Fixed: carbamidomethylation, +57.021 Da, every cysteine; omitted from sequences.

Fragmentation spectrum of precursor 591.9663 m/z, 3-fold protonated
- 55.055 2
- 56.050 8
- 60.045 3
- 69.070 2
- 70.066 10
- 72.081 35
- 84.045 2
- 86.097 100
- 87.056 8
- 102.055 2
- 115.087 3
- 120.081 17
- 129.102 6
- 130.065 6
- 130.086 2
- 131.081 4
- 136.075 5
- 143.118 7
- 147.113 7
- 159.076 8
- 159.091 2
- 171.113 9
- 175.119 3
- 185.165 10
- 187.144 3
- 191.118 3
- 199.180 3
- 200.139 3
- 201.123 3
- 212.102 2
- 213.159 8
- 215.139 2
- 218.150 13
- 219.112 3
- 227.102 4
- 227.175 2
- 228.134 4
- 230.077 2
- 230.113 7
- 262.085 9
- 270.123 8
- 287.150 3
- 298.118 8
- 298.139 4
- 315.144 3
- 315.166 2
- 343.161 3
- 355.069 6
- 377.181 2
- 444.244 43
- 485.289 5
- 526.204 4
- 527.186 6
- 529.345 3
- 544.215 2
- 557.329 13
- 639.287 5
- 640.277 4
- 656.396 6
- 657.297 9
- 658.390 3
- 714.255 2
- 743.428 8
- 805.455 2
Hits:
1. QWGGDIINM(ox)SVIPEAK 99%
Formula: C78H124N20O25S; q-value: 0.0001; Protein: S-methyl-5'-thioadenosine phosphorylase (CNAG_00165, J9VDD8); Protein positions: 216-231; Protein's organism: Cryptococcus neoformans
Fragment assignments: Imm-L/I = 86.097; y4 = 444.244; Imm-V = 72.081; y5 = 557.329; y2 = 218.150; Imm-P = 70.066; internal VI-CO = 185.165; internal NM(ox) = 262.085; b6 = 657.297; Imm-N = 87.056; internal VI = 213.159; y7 = 743.428; b2-NH3 = 298.118; y1 = 147.113; b5-NH3 = 527.186; y6 = 656.396; y1-H2O = 129.102; b6-H2O = 639.287; internal PEA = 298.139; b5-H2O = 526.204; internal IN = 228.134; b6-NH3 = 640.277; internal PE = 227.102; a2 = 287.150; internal II-CO = 199.180; internal GGDI = 343.161; y2-NH3 = 201.123; b2 = 315.144; Imm-S = 60.045; y2-H2O = 200.139; internal GGD = 230.077; Imm-E-H2O = 84.045; b5 = 544.215; y1-NH3 = 130.086; Imm-E = 102.055; Imm-W = 159.091; internal II = 227.175

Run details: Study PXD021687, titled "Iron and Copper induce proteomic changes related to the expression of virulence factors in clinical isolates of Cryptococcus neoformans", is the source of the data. The sample comes from Cryptococcus neoformans VNI. enzyme=trypsin. Acquisition was done on Q Exactive HF.